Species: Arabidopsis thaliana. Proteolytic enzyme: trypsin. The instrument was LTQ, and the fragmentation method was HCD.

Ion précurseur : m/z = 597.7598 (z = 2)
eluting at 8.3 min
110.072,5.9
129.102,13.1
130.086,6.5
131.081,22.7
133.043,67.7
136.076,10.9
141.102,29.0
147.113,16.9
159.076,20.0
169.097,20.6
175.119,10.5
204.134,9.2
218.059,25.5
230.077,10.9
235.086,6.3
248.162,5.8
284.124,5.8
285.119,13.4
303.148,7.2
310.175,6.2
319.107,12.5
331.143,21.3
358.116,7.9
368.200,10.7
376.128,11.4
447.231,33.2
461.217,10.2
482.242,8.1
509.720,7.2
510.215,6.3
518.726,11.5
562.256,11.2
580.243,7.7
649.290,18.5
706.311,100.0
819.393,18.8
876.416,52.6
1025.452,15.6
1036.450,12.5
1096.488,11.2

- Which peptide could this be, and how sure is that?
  {"SAC[+57.0215]GLGSDGTNR": "99%"}

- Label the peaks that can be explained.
  - a2, 131.08
- immonium C(cam), 133.04
- b2, 159.08
- y1, 175.12
- internal C[+57.0215]G, 218.06
- b3, 319.11
- internal C[+57.0215]GL, 331.14
- b4-H2O, 358.12
- b4, 376.13
- y4, 447.23
- y10-H2O^2+, 509.72
- y10-NH3^2+, 510.22
- y10^2+, 518.73
- y5, 562.26
- y6, 649.29
- y7, 706.31
- y8, 819.39
- y9, 876.42
- y10, 1036.45

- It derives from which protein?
  L-arabinokinase (ARA1, O23461), residues 941 to 952; number of other genes with the same peptide: 3.

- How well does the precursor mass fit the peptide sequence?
  From the calculated m/z, 597.7620, an error of -3.7 ppm follows.

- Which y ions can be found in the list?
  y1, y4, y5, y6, y7, y8, y9 and y10.

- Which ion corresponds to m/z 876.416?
  The m/z 876.416 peak is y9, meaning the last 9 residues (GLGSDGTNR), charge 1+.